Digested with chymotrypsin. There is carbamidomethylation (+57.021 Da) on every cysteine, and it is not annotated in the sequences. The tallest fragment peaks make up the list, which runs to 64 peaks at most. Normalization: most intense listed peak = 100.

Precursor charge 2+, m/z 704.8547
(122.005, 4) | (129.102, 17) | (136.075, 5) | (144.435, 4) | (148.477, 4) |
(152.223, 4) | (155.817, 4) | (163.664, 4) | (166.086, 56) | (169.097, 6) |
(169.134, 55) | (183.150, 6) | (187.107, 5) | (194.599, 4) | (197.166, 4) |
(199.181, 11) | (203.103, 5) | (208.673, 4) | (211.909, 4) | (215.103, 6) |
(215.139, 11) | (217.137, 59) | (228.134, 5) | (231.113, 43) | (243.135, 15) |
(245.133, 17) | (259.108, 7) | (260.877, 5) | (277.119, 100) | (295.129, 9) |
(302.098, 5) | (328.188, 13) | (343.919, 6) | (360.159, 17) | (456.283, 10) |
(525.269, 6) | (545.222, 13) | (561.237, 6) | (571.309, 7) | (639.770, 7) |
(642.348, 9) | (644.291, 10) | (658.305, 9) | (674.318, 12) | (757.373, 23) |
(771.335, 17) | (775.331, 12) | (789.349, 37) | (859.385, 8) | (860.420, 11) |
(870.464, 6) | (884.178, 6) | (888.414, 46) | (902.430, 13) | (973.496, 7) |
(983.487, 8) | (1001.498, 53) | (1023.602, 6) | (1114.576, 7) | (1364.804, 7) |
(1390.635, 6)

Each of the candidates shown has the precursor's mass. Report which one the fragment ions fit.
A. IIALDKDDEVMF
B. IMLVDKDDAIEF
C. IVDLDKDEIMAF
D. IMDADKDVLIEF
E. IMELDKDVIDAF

IMDADKDVLIEF (D). b and y ions that find a matching peak: 1 for A, 5 for B, 2 for C, 9 for D and 2 for E.

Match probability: 0.99
Ions assigned: 277.119 [y2-H2O]; 217.137 [a2]; 166.086 [y1]; 1001.498 [b9]; 888.414 [b8]; 789.349 [b7]; 771.335 [b7-H2O]; 245.133 [b2]; 360.159 [b3]; 243.135 [int IE]; 328.188 [int DVL]; 674.318 [b6]; 215.139 [int IE-CO]; 860.420 [a8]; 456.283 [int KDVL]; 295.129 [y2]; 983.487 [b9-H2O]; 1114.576 [b10]; 215.103 [int DV]; 302.098 [int DAD]; 187.107 [int DV-CO]